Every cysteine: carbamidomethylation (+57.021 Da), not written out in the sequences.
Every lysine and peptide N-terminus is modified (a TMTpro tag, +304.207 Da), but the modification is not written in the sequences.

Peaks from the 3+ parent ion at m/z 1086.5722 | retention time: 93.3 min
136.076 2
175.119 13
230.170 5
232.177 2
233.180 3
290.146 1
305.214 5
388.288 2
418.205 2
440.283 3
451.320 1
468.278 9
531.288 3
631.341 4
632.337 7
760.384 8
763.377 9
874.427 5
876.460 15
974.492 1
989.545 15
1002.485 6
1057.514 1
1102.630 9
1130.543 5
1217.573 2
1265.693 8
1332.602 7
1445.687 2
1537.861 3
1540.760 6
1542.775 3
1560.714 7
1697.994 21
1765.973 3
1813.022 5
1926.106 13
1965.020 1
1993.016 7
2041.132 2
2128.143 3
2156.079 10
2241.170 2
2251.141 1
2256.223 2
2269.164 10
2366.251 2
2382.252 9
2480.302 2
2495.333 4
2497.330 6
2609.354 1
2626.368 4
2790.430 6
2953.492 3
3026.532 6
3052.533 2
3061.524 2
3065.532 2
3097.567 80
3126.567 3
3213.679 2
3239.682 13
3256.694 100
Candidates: {"YYENQQSDLDKYIILMTLQDR": "high"}
Modified residues: only the fixed ones; Formula: C133[13C]14H231N31[15N]4O45S; Monoisotopic mass: 3256.6935 Da; Explained intensity: 50%; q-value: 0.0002; Order not shown by the fragments: none
Labelled peaks:
imm. Y 136.08
y1 175.12
y2 290.15
whole tag 305.21
y3 418.21
a1 440.28
b1 468.28
y4 531.29
b2 631.34
y5 632.34
b3 760.38
y6 763.38
b4 874.43
y7 876.46
a5 974.49
y8 989.55
b5 1002.49
y9 1102.63
b6 1130.54
b7 1217.57
y10 1265.69
b8 1332.60
b9 1445.69
b10 1560.71
y11 1697.99
y12 1813.02
y13 1926.11
a11 1965.02
b11 1993.02
y14 2041.13
b12 2156.08
a13 2241.17
b13-H2O 2251.14
y16 2256.22
b13 2269.16
y17-H2O 2366.25
b14 2382.25
y18-H2O 2480.30
b15 2495.33
b16-NH3 2609.35
b16 2626.37
y20 2790.43

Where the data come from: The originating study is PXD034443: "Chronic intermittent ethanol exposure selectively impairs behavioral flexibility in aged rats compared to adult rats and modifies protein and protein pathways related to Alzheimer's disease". The analysed material came from Rattus norvegicus. Recorded for this sample: material: hippocampus; time: aged (70 weeks old at start); tmt mix: ethanol gavage and water gavage rats; fraction: 4. Digestion of the proteins employed trypsin. Acquisition was done on Q Exactive HF.